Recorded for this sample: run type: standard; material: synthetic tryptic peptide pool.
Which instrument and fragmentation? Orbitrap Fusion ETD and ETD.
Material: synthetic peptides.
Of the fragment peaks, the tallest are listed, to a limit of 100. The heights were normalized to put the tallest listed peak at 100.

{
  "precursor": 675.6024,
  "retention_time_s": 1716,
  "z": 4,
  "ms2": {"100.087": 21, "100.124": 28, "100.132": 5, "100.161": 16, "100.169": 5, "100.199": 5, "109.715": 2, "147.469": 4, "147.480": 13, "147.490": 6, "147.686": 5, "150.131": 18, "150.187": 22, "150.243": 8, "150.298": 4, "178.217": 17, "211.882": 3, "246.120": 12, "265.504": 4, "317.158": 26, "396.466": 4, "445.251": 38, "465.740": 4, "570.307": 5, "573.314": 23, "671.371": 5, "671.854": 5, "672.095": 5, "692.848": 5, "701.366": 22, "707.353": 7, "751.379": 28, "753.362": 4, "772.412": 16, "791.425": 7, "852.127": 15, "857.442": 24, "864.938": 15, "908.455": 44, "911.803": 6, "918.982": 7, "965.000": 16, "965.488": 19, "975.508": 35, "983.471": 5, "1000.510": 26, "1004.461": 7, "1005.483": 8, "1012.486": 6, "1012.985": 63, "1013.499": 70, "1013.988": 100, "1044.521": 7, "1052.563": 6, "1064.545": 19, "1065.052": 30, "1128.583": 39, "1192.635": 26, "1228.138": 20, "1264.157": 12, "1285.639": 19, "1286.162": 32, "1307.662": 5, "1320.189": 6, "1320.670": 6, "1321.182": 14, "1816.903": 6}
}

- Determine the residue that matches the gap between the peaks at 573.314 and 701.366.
  Gap: 128.052 | Match: glutamine (Q) | Residue mass: 128.059

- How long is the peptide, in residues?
  Length: 24 residues.

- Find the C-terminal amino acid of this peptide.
  Lysine, i.e. K.

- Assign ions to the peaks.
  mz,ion
908.455,c16++
1128.583,c20++
445.251,z4
975.508,z17++
1065.052,c19++ 13C
751.379,c7
1000.510,c18++
317.158,z3
1192.635,c21++
857.442,c23+++
573.314,z5
701.366,z6
1228.138,c22++
1285.639,c23++
1064.545,c19++
965.000,c17++
772.412,z7
864.938,c15++
852.127,z23+++
246.120,z2
791.425,c14++
918.982,z16++
692.848,z12++

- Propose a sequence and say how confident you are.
  1. ETPPTAHLILPEQHM[Oxidation]SLAQQKADK 0.99

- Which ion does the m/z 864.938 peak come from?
  The ion observed at m/z 864.938 is c15++. It represents the first 15 residues (ETPPTAHLILPEQHM), charge 2+.

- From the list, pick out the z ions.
  z2, z3, z4, z5, z6, z7, z12, z16, z17 and z23.

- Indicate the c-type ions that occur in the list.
  c7, c14, c15, c16, c17, c18, c19, c20, c21, c22 and c23.

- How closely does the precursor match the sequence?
  Since the calculated m/z is 675.6010, the error works out to +2.1 ppm.